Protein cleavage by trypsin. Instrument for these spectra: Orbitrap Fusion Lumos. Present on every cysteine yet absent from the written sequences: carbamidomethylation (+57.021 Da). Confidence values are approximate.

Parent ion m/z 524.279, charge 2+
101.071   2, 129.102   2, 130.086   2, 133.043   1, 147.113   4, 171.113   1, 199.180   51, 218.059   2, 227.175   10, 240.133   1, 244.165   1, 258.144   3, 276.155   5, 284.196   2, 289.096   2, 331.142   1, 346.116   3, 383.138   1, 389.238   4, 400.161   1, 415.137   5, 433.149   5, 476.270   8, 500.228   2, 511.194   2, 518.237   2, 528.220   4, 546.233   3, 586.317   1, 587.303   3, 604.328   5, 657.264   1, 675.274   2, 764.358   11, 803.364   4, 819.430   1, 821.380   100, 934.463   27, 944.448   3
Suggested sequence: LLGCQSIEK, 0.99
Modified residues: only the fixed ones; Matched intensity: 90%; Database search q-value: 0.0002; Order taken from the database: none
Peak identities:
* 147.11 = y1
* 276.16 = y2
* 389.24 = y3
* 476.27 = y4
* 604.33 = y5
* 764.36 = y6
* 821.38 = y7
* 934.46 = y8
* 227.18 = b2
* 284.20 = b3
* 129.10 = y1-H2O
* 130.09 = y1-NH3
* 258.14 = y2-H2O
* 586.32 = y5-H2O
* 587.30 = y5-NH3
* 803.36 = y7-H2O
* 199.18 = a2
* 171.11 = int(LG)
* 218.06 = int(GC)
* 289.10 = int(CQ)
* 331.14 = int(LGC)
* 346.12 = int(GCQ)
* 433.15 = int(GCQS)
* 101.07 = imm(Q)
* 133.04 = imm(C(cam))